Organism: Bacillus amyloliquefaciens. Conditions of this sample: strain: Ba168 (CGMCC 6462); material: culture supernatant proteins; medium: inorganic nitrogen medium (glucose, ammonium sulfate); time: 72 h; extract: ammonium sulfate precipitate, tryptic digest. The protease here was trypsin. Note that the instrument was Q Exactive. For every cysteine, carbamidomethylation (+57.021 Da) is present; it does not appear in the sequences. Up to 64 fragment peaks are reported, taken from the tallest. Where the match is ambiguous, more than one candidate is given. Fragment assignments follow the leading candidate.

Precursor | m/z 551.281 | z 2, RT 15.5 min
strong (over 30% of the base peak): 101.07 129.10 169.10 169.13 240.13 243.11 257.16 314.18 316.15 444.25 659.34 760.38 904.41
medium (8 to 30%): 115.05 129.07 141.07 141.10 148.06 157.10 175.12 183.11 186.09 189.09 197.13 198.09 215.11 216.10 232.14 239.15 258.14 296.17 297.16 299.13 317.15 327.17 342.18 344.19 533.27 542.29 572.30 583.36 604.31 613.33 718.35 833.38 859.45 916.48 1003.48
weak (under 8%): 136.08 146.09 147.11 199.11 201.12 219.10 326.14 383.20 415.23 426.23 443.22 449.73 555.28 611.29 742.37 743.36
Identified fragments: 148.06 = y_1 +E, 219.10 = y_2 +A, 316.15 = y_3 +P, 444.25 = y_4 +K, 572.30 = y_5 +Q, 659.34 = y_6 +S, 760.38 = y_7 +T, 859.45 = y_8 +V, 916.48 = y_9 +G, 115.05 = b_2 +GG, 186.09 = b_3 +A, 243.11 = b_4 +G, 342.18 = b_5 +V, 443.22 = b_6 +T, 426.23 = y_4-H2O, 555.28 = y_5-NH3, 742.37 = y_7-H2O, 743.36 = y_7-NH3, 449.73 = y_9-H2O(2+), 215.11 = a_4, 314.18 = a_5, 415.23 = a_6, 240.13 = internal GVT-H2O, 258.14 = internal GVT, 299.13 = internal TSQ-H2O, 317.15 = internal TSQ, 344.19 = internal SQK, 101.07 = imm Q
Possible sequences: {"GGAGVTSQKPAE": "99%"}
Calculated monoisotopic mass: 1100.5462 Da | Share of listed intensity explained: 53% | Bonds covered: 10 of 11 | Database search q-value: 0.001 | Taxon: Bacillus amyloliquefaciens | Neutral mass: 1100.547 Da